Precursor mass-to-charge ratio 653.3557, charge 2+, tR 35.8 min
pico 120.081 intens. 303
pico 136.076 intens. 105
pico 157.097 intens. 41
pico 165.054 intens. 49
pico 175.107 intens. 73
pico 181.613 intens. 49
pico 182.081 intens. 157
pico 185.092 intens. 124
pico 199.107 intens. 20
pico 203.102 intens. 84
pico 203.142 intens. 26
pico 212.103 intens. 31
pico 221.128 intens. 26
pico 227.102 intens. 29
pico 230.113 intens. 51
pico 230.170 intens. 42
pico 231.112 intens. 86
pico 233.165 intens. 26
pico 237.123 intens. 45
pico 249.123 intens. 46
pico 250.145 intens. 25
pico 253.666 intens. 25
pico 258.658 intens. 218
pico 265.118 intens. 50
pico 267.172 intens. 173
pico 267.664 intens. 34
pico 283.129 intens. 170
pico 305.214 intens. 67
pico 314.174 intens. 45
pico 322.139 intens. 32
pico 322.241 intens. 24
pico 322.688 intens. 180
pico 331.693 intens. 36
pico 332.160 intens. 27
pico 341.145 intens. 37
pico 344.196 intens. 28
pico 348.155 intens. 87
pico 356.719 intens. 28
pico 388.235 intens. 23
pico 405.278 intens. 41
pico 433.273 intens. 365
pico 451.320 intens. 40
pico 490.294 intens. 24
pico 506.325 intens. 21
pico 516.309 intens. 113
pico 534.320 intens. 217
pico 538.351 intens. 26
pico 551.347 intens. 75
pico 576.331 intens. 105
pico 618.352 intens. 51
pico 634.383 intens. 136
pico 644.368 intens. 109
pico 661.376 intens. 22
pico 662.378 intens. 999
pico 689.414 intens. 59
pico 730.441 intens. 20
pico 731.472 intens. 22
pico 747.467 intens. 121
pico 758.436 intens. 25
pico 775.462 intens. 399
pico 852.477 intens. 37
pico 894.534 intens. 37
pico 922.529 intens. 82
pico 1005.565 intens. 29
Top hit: [+304.2071]-QTQIFTTY (0.99)
PTMs: a TMTpro tag on the N-terminus
Elemental formula: C54[13C]7H93N11[15N]2O18
Calculated mass: 1304.6937 Da
Precursor error: +2.4 ppm
Observed mass: 1304.697 Da
Cleavage: one end was not made by the enzyme
Fragment ions:
182.081: y1 +Y
283.129: y2 +T
433.273: b1 +[+304.2071]-Q
534.320: b2 +T
662.378: b3 +Q
775.462: b4 +I
922.529: b5 +F
265.118: y2-H2O
516.309: b2-H2O
644.368: b3-H2O
758.436: b4-NH3
1005.565: b6-H2O
405.278: a1
506.325: a2
634.383: a3
747.467: a4
894.534: a5
175.107: internal TT-CO
185.092: internal TT-H2O
203.102: internal TT
212.103: internal TQ-H2O
221.128: internal FT-CO
230.113: internal TQ
231.112: internal FT-H2O
249.123: internal FT
120.081: F immonium
136.076: Y immonium
305.214: tag ion

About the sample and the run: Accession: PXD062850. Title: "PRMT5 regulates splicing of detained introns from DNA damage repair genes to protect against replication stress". Taxonomy: Homo sapiens. Recorded for this sample: material: Merkel cell carcinoma cells. Proteins were digested with trypsin. Fragment spectra were generated by HCD and measured on Orbitrap Eclipse.